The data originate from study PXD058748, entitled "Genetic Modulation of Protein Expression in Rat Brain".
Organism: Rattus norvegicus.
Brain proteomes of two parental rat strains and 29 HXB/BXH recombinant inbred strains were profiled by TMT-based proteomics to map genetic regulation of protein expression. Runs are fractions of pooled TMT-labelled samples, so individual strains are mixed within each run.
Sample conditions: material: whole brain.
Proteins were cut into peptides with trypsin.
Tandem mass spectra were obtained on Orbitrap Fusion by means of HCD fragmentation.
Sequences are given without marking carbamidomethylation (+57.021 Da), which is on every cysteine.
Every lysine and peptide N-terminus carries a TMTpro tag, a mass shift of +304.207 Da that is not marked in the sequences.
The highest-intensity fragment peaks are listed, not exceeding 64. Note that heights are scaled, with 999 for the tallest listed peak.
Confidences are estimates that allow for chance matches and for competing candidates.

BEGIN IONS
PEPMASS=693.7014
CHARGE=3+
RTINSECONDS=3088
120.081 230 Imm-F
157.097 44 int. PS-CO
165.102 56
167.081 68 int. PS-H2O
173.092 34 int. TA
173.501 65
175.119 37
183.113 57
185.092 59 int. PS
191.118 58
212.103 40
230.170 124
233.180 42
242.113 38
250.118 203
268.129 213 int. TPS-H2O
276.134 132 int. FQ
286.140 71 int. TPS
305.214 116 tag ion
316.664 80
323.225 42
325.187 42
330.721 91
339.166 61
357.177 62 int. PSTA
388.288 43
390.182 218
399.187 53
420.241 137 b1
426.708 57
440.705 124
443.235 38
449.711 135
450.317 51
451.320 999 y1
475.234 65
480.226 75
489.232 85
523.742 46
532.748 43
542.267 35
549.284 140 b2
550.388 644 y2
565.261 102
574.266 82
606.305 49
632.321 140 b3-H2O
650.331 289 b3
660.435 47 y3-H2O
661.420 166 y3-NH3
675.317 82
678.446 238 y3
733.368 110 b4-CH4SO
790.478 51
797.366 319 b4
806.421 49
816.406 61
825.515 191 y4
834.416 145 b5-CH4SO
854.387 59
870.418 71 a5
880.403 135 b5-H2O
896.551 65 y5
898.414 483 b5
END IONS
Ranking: {"DETM[+15.9949]TPSTAFQVK": "near certain"}
Theoretical neutral mass: 2078.0851 Da; Error: -1.3 ppm; Explained intensity: 67%; Cleavages seen: 10 of 12; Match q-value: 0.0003; Protein match: Contactin-1 (Cntn1, Q63198); Location: 773-785; Protein's organism: Rattus norvegicus; Precursor neutral mass: 2078.082 Da; Order not shown by the fragments: P6-T8